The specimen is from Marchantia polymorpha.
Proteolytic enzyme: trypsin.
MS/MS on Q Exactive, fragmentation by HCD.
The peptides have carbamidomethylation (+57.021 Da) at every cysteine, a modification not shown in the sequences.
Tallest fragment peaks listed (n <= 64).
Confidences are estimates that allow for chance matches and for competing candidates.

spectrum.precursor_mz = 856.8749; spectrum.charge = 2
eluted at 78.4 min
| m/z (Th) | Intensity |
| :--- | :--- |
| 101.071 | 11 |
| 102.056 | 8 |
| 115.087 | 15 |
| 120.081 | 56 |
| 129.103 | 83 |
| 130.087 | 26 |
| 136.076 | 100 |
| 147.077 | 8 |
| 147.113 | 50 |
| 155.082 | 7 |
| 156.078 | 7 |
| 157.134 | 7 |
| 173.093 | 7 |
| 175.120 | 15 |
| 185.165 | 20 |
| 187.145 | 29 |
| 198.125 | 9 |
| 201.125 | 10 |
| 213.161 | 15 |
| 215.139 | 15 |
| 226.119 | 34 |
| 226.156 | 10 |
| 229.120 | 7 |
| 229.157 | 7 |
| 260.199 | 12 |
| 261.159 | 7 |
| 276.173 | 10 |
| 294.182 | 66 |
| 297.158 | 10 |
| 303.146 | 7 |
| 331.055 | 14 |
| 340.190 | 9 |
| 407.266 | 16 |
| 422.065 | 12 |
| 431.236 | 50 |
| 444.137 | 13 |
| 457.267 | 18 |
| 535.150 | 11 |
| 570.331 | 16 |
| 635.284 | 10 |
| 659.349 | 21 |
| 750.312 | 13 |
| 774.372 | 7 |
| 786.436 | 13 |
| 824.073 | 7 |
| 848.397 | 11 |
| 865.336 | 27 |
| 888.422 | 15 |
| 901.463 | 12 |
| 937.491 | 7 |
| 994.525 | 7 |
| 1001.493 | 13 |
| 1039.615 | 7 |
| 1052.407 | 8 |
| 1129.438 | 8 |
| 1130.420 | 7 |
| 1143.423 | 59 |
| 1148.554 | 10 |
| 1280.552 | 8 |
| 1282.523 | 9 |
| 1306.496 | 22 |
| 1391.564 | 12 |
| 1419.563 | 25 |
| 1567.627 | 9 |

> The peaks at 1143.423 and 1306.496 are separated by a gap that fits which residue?
The gap comes to 163.073. The residue that fits is tyrosine (Y), residue mass 163.063.

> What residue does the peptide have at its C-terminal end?
Lysine, K.

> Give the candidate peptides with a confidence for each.
[Acetyl]-AYRSDDDYDYLFK
Estimated confidence: secure

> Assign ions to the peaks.
- 120.081: imm F
- 129.103: y1-H2O
- 130.087: y1-NH3
- 136.076: imm Y
- 147.113: y1
- 261.159: internal-LF
- 276.173: y2-H2O
- 294.182: y2
- 407.266: y3
- 570.331: y4
- 635.284: b5
- 750.312: b6
- 865.336: b7
- 1143.423: b9
- 1280.552: y10
- 1306.496: b10
- 1419.563: b11